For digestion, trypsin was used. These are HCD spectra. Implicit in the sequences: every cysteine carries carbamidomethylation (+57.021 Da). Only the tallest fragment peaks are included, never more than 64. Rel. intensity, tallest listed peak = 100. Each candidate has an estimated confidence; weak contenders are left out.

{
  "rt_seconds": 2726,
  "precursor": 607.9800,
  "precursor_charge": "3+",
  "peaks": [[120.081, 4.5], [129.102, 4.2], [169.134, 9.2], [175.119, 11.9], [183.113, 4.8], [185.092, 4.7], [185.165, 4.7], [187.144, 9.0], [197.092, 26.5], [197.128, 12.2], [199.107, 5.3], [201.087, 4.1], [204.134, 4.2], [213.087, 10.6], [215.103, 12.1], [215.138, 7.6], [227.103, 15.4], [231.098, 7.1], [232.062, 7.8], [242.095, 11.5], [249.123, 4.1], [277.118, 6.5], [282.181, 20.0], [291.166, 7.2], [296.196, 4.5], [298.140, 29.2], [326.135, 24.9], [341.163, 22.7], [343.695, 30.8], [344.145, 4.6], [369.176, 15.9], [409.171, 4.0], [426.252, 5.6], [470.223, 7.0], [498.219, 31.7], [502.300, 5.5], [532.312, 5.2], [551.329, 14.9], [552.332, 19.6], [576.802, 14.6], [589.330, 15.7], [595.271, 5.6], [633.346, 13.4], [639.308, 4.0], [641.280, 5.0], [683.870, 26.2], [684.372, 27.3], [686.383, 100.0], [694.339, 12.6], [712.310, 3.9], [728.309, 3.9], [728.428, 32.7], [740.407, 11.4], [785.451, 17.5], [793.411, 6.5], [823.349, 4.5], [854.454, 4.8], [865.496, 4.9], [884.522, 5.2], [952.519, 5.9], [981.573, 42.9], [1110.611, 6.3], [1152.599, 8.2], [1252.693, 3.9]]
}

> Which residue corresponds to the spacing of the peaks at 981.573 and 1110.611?
Observed 129.038, residue mass 129.043, matched to glutamate (E).

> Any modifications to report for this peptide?
Yes, this peptide carries acetylation on the N-terminus.

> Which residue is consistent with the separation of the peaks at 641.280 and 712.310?
The gap amounts to 71.030; the matching residue is alanine (A) at residue mass 71.037.

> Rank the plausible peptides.
1. [Acetyl]-ATEPEAAEPVVPSLVDR - 0.99

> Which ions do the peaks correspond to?
175.119 = y1, 502.300 = y4, 589.330 = y5, 686.383 = y6, 343.695 = y6++, 785.451 = y7, 884.522 = y8, 981.573 = y9, 1110.611 = y10, 1252.693 = y12, 215.103 = b2, 344.145 = b3, 641.280 = b6, 712.310 = b7, 197.092 = b2-H2O, 326.135 = b3-H2O, 823.349 = b8-H2O, 296.196 = internal PVV, 298.140 = internal PEA, 369.176 = internal PEAA, 498.219 = internal PEAAE, 595.271 = internal PEAAEP

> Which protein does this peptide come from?
Protein Abitram (ABITRAM, Q9NX38), residues 2 to 18.

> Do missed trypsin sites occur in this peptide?
Count: 0.

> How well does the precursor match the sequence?
The calculated m/z is 607.9791, so the error is +1.4 ppm.

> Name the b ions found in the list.
b2, b3, b6 and b7.